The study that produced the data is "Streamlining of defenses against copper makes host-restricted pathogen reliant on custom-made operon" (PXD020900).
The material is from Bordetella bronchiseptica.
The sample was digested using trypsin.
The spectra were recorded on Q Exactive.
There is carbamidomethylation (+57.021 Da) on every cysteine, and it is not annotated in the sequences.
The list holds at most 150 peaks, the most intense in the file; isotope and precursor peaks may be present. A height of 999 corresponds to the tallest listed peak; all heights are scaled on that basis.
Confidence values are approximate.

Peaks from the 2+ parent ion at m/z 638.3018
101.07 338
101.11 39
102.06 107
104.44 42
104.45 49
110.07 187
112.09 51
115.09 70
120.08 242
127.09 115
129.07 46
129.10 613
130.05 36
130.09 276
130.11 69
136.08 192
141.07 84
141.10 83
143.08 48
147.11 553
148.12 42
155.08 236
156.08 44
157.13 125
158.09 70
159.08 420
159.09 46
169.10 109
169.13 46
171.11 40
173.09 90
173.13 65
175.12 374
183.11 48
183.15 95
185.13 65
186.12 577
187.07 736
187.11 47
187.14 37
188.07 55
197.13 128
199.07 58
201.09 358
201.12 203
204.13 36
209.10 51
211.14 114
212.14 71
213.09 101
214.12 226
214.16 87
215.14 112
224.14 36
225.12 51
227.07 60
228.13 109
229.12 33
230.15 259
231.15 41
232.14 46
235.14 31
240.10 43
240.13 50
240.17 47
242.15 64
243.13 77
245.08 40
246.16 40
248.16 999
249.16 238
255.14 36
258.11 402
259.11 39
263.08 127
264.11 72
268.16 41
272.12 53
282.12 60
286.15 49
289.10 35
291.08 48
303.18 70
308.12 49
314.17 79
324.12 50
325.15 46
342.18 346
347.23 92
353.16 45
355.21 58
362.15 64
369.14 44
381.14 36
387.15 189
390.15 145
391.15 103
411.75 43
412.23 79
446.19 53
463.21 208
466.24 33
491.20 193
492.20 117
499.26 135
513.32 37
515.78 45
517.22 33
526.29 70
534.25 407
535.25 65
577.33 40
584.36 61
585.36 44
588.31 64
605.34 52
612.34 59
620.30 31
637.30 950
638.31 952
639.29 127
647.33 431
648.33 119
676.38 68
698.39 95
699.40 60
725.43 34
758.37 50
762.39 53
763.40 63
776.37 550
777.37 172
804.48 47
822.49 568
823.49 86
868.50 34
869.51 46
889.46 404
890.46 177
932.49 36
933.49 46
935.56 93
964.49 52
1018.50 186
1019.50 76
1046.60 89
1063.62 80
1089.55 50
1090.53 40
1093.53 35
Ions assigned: 175.12 y1; 303.18 y2; 463.21 y3; 534.25 y4; 647.33 y5; 776.37 y6; 889.46 y7; 1018.50 y8; 187.07 b2; 258.11 b3; 387.15 b4; 158.09 y1-NH3; 286.15 y2-NH3; 446.19 y3-NH3; 517.22 y4-NH3; 758.37 y6-H2O; 240.10 b3-H2O; 369.14 b4-H2O; 159.08 a2; 638.31 p++; 272.12 internal AAE; 314.17 internal AEL; 101.07 imm. Q; 102.06 imm. E; 112.09 imm. R-NH3; 188.07 b2 isotope; 259.11 b3 isotope; 535.25 y4 isotope; 648.33 y5 isotope; 777.37 y6 isotope; 890.46 y7 isotope; 1019.50 y8 isotope
Leading candidate: DAAELELACQR, 99%
Modified residues: only the fixed ones
Formula: C51H86N16O20S
Theoretical neutral mass: 1274.5925 Da
Precursor error: -2.7 ppm
Bond coverage: 9 of 10
Observed mass: 1274.589 Da
Stretches of unproven order: D1-A2